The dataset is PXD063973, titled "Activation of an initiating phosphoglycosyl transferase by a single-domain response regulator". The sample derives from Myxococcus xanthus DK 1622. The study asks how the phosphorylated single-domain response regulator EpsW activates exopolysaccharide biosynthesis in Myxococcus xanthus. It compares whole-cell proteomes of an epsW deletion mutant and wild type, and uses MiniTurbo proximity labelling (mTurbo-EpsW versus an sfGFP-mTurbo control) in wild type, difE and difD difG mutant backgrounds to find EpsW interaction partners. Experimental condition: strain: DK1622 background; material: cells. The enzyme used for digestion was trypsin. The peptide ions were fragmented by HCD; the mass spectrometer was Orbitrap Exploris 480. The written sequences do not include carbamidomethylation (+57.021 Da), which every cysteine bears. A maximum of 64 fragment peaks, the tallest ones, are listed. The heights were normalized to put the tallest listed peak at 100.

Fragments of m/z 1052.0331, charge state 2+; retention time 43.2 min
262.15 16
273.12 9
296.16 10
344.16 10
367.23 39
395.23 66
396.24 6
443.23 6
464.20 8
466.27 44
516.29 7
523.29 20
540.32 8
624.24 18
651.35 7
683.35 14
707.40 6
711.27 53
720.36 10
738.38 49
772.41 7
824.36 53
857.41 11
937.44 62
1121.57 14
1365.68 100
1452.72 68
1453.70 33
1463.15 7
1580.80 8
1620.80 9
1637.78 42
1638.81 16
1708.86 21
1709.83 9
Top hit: (-17.03)-QALVAGQSPFAIILSCSDSR
P(correct): 99%
Molecular formula: C91H147N25O30S
Mass error: +2.4 ppm
Matched intensity: 82%
Cleavages seen: 13 of 19
Protein: Carbonic anhydrase (MXAN_0617, Q1DEN8)
Organism: Myxococcus xanthus
Neutral mass: 2102.052 Da
Order not shown by the fragments: Q1-L3, P9-F10, A11-I12, S17-D18, S19-R20
Ions assigned: 262.15 = y2 | 273.12 = internal GQS | 296.16 = b3 | 344.16 = internal AGQS | 367.23 = a4 | 395.23 = b4 | 464.20 = y4 | 466.27 = b5 | 523.29 = b6 | 624.24 = y5 | 651.35 = b7 | 683.35 = y12^2+ | 711.27 = y6 | 720.36 = b8-H2O | 738.38 = b8 | 824.36 = y7 | 937.44 = y8 | 1121.57 = y10 | 1365.68 = y12 | 1452.72 = y13 | 1637.78 = y15